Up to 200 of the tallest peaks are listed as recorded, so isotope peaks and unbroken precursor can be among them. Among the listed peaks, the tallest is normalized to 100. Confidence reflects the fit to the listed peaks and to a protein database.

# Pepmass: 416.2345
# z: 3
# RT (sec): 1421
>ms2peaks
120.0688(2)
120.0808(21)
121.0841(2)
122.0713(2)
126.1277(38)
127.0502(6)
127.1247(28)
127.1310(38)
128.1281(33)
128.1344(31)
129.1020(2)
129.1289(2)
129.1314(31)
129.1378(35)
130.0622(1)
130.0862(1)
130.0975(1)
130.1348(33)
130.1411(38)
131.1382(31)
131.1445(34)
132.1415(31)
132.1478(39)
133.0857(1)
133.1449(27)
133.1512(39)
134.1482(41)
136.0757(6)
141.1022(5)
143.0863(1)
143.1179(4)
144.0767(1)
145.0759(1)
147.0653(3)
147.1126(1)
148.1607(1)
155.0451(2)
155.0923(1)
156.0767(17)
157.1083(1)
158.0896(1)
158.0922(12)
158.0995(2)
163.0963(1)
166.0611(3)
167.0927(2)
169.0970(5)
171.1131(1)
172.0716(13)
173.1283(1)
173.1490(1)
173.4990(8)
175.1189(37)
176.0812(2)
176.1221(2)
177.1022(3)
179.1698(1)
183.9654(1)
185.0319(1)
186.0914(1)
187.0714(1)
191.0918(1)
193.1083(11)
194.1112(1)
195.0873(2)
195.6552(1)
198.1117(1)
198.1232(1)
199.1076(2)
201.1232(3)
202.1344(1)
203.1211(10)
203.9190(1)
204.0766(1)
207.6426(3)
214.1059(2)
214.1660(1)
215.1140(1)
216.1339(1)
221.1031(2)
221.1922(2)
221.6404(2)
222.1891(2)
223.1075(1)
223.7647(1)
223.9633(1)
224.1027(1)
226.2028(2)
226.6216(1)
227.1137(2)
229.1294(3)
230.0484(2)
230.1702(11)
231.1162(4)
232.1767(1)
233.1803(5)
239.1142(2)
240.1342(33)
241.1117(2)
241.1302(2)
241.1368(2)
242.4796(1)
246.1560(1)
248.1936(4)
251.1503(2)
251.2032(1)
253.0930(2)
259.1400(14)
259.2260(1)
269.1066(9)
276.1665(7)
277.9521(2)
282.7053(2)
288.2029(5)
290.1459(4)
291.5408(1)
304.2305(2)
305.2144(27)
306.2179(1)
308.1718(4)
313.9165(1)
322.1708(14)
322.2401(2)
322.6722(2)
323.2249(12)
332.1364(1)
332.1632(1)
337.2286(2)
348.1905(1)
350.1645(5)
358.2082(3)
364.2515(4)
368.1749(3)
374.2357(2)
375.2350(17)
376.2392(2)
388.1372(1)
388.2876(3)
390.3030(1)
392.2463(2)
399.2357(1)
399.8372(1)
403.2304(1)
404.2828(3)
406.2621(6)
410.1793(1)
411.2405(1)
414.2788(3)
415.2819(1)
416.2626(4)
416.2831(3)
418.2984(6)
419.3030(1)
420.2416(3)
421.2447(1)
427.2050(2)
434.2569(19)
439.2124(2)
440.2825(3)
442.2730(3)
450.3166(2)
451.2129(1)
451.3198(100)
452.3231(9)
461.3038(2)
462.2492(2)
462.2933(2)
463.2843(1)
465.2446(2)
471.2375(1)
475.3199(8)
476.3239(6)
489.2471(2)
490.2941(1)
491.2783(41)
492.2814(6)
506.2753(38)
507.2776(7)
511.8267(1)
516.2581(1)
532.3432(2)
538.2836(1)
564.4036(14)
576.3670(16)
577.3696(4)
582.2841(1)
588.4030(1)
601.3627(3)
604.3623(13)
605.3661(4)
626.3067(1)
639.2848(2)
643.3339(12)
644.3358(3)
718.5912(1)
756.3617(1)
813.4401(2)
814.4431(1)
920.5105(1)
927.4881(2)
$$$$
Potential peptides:
* [+304.2071]-EGIHMVTR 0.99
Elemental formula: C47[13C]7H92N14[15N]2O15S; Calculated mass: 1245.6824 Da; Mass error: -0.6 ppm; Share of listed intensity explained: 62%; Backbone bonds with an ion: 7 of 7; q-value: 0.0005; Protein match: X-ray repair cross complementing 5 (Xrcc5, A0ABK0LB79); Neutral mass: 1245.682 Da; Order taken from the database: none
Peak identities: 134.1482 reporter ion, 491.2783 b2, 132.1478 reporter ion, 133.1512 reporter ion, 126.1277 reporter ion, 130.1411 reporter ion, 127.1310 reporter ion, 506.2753 y4, 175.1189 y1, 129.1378 reporter ion, 131.1445 reporter ion, 130.1348 reporter ion, 128.1281 reporter ion, 128.1344 reporter ion, 132.1415 reporter ion, 131.1382 reporter ion, 129.1314 reporter ion, 127.1247 reporter ion, 305.2144 intact tag, 133.1449 reporter ion, 434.2569 b1, 375.2350 y3, 576.3670 a3, 322.1708 y5(2+), 259.1400 y2-NH3, 604.3623 b3, 158.0922 y1-NH3, 643.3339 y5, 507.2776 y4 M+1, 276.1665 y2, 492.2814 b2 M+1, 406.2621 a1, 308.1718 internal GIH, 605.3661 b3 M+1, 577.3696 a3 M+1, 358.2082 y3-NH3, 368.1749 internal HMV, 644.3358 y5 M+1, 813.4401 y7, 322.6722 y5(2+) M+1, 376.2392 y3 M+1, 176.1221 y1 M+1, 489.2471 y4-NH3, 439.2124 internal GIHM, 129.1289 reporter ion, 463.2843 a2, 814.4431 y7 M+1, 626.3067 y5-NH3, 306.2179 intact tag M+1, 332.1632 internal MVT, 215.1140 y5(3+), 157.1083 y1-H2O

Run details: Species sampled: Rattus norvegicus. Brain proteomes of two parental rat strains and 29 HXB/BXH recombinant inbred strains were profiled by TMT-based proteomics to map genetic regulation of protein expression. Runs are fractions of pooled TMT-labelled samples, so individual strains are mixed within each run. Experimental condition: material: whole brain. The peptides result from digestion with trypsin. Acquired on Orbitrap Fusion with HCD.